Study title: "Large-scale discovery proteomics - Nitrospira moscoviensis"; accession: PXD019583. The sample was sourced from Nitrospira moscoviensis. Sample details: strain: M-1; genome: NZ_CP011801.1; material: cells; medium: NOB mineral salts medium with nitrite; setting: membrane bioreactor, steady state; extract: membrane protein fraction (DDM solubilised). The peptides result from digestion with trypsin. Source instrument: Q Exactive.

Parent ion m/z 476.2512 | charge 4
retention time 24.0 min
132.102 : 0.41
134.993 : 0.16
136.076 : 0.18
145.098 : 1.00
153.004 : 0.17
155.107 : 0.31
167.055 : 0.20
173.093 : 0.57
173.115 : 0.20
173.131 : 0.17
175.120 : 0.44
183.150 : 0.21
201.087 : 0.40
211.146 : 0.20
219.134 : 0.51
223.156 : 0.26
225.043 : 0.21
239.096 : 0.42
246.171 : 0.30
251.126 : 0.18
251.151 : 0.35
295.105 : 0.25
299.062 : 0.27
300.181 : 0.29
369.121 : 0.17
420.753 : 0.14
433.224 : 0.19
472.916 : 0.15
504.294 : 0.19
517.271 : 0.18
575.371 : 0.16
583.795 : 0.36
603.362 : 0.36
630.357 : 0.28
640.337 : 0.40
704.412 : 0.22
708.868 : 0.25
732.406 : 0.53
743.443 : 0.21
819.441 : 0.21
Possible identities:
* TAEALHLTAELEEYRR: very likely, 90%
Mods: none; Molecular formula: C82H132N24O28; Precursor mass error: +6.0 ppm; Backbone bonds with an ion: 6 of 15; Protein's organism: Nitrospira moscoviensis
Peak assignments: 145.10 a2 | 173.09 b2 | 175.12 y1 | 640.34 b12 2+ | 583.80 y9 2+ | 708.87 y11 2+ | 819.44 b8-H2O | 433.22 y6 2+ | 136.08 Imm-Y | 472.92 y11 3+